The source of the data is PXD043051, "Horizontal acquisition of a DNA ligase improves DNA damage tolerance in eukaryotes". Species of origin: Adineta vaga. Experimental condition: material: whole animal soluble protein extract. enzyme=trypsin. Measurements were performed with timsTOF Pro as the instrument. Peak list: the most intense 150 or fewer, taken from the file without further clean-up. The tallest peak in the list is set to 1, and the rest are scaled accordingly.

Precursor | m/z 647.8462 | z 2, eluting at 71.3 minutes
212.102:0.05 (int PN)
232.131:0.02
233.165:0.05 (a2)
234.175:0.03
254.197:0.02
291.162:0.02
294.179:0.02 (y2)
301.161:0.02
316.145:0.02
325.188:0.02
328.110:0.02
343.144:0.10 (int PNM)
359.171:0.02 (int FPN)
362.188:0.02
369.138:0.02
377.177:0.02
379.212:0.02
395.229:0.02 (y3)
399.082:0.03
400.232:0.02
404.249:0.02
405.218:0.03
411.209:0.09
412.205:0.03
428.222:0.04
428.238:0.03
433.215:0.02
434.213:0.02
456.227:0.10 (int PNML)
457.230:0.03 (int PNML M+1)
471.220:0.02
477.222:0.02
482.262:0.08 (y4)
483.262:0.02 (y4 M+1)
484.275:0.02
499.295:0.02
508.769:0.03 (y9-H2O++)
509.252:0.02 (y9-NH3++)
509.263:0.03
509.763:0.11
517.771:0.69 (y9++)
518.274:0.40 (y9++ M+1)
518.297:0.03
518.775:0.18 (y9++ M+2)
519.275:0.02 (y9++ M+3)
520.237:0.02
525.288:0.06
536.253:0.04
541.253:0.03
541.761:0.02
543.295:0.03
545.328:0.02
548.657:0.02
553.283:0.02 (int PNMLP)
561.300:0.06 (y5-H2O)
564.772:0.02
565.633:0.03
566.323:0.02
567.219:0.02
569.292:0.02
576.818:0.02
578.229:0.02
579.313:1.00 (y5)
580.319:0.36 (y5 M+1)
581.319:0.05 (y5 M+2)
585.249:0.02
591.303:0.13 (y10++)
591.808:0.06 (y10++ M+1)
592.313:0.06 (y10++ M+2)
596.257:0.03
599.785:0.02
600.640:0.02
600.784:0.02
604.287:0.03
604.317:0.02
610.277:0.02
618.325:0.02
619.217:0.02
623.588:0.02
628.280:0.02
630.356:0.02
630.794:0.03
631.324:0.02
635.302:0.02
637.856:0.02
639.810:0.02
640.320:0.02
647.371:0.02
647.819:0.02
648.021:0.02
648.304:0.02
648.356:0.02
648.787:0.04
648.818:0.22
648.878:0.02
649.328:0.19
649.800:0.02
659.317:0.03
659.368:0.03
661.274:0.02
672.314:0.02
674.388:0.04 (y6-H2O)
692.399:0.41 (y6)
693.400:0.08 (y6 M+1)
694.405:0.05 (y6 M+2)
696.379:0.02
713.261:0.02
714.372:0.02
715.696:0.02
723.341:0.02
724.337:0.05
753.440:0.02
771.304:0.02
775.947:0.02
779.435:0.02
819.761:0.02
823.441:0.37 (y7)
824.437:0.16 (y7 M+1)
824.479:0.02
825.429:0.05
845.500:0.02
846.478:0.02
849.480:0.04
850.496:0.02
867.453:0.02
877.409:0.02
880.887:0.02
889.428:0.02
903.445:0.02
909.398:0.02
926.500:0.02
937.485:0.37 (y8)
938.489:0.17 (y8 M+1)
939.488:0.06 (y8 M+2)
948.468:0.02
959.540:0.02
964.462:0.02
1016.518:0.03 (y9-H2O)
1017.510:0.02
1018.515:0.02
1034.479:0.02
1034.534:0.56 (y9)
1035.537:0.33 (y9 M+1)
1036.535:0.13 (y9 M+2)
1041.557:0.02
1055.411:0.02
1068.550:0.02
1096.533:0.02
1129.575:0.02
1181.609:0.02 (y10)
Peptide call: LFPNMLPSTFK (99%)
Modifications: none
Monoisotopic mass: 1293.6791 Da
Precursor error: -1.0 ppm
Cleavages seen: 9 of 10
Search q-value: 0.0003
Neutral mass: 1293.678 Da